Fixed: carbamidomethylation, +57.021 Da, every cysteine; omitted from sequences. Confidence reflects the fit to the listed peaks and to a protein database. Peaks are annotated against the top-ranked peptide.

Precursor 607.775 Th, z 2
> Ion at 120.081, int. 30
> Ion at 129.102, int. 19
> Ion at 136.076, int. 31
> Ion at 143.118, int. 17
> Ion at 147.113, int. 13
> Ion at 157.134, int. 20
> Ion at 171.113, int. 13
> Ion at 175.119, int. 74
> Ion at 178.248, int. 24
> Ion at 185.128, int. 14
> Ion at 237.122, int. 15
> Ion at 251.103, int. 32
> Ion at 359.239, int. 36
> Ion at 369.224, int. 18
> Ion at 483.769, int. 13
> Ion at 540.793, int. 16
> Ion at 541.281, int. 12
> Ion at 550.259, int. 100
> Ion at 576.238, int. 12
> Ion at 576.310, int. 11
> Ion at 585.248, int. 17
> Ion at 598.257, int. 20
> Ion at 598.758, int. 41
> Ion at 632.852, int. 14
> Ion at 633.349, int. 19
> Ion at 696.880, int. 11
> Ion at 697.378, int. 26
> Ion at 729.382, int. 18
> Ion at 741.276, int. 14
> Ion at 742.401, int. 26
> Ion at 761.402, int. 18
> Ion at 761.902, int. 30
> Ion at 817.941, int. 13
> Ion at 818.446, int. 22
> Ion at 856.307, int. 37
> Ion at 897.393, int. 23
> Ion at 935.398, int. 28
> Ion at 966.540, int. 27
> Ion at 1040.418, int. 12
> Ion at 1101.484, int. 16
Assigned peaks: -
Peptide candidates: unknown

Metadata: The sample is from Moorella thermoacetica ATCC 39073. The digesting enzyme was trypsin. Spectra from Orbitrap Fusion Lumos, fragmentation method HCD.